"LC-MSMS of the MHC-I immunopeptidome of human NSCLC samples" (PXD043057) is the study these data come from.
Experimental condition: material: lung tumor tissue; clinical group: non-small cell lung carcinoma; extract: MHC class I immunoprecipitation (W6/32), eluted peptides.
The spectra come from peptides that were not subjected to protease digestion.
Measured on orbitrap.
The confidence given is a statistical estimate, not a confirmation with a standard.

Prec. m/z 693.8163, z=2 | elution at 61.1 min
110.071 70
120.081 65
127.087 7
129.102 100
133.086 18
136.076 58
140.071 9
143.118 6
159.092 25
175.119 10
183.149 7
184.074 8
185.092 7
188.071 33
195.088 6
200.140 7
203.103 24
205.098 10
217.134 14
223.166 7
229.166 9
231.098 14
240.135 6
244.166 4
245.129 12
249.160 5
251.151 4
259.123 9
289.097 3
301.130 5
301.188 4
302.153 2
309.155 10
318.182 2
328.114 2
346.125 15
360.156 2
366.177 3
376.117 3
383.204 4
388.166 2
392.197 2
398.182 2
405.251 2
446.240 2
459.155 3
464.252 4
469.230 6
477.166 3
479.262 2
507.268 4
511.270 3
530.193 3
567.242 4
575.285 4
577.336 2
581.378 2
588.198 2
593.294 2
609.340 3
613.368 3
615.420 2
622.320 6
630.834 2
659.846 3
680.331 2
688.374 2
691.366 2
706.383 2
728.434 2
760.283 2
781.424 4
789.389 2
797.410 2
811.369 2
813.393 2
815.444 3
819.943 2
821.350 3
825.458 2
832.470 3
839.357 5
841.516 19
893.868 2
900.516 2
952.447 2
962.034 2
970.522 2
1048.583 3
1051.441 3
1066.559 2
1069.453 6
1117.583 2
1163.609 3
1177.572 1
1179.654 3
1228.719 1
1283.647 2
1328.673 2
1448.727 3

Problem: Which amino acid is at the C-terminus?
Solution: W, that is, tryptophan.

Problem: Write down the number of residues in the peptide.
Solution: Residues: 11.

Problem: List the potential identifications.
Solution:
* TEDMETAKYIW: near certain

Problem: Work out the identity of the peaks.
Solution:
ion	m/z
immonium Y	136.08
immonium W	159.09
a2	203.10
b3	346.13
b2	231.10
y1	205.10
b9	1069.45
y6	781.42
internal-TAK	301.19
internal-TAKY	464.25
b4-H2O	459.16
b9-H2O	1051.44
internal-EDM	376.12
y4	609.34
b4	477.17
b5-H2O	588.20
y2	318.18
b3-H2O	328.11
b7-H2O	760.28
internal-KYI	405.25

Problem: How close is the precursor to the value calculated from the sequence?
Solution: Theory gives m/z 693.8159; the error is then +0.5 ppm.

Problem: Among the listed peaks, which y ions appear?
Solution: y1, y2, y4 and y6.

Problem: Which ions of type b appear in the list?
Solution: b2, b3, b4 and b9.